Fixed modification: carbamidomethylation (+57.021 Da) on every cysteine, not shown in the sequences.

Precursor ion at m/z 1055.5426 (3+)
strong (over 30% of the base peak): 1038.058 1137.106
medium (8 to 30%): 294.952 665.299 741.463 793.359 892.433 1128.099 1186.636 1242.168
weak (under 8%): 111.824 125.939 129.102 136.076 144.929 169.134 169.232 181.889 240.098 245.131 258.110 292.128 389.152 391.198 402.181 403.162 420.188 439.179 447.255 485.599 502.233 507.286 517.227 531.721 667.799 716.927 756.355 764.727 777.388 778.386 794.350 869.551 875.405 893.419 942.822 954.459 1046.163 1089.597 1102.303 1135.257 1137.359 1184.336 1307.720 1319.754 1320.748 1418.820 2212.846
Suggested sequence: LMEQYQVPTPPEDFAVFATMKPSIVAVR
Confidence: 90%
Modified residues: none
Bond coverage: 10 of 27
Residues the ladder does not order: L1-M2, E3-Q4, P8-T9, P10-A15, F17-M20, P22-R28
Peak assignments: imm(Y) at 136.08 | internal-EQ-H2O at 240.10 | b2 at 245.13 | internal-EQ at 258.11 | internal-QY at 292.13 | internal-MEQ at 389.15 | internal-YQV at 391.20 | internal-QYQ at 420.19 | b4 at 502.23 | b5 at 665.30 | y7 at 741.46 | b6 at 793.36 | y8 at 869.55 | b7-NH3 at 875.41 | b7 at 892.43 | y19 2+ at 1038.06 | y21-H2O 2+ at 1128.10 | y21 2+ at 1137.11 | y22 2+ at 1186.64 | y23-NH3 2+ at 1242.17 | y12 at 1319.75 | y12 13C at 1320.75 | y13 at 1418.82

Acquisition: The sample material stems from Homo sapiens. Digestion of the proteins employed trypsin. For these spectra the fragmentation method was HCD.